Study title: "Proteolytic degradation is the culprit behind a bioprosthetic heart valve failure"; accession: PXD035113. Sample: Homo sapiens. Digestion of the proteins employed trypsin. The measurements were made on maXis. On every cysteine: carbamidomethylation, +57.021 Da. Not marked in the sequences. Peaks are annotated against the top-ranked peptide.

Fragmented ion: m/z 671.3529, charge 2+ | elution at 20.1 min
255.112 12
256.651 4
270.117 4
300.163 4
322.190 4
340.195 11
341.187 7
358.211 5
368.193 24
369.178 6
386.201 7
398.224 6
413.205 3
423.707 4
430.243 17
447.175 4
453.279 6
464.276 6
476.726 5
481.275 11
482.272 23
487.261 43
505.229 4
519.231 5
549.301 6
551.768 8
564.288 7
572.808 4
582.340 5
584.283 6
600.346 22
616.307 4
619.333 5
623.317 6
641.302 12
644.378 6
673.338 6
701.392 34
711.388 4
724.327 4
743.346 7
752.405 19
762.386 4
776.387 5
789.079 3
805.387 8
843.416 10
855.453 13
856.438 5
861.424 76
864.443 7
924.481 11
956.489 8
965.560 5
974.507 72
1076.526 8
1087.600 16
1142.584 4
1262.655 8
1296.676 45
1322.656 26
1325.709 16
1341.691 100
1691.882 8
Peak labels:
430.243 → y4+
487.261 → y5+ +G
600.346 → y6+ +I
701.392 → y7+ +T
861.424 → y8+ +C
974.507 → y9+ +I
1087.600 → y10+ +I
572.808 → y11++ +G
255.112 → b3+ +NT(-18.01)G
368.193 → b4+ +I
481.275 → b5+ +I
641.302 → b6+ +C
855.453 → b8+ +TI
582.340 → y6-H2O+
843.416 → y8-H2O+
956.489 → y9-H2O+
564.288 → y11-NH3++
340.195 → a4+
453.279 → a5+
1341.691 → precursor+
Candidate: NT(-18.01)GIICTIGPASR
ID confidence: fairly high, 85%
Mods: dehydration on T2
Precursor error: +3.1 ppm
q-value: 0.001
Source protein: Pyruvate kinase PKM (PKM, P14618)
Precursor neutral mass: 1340.691 Da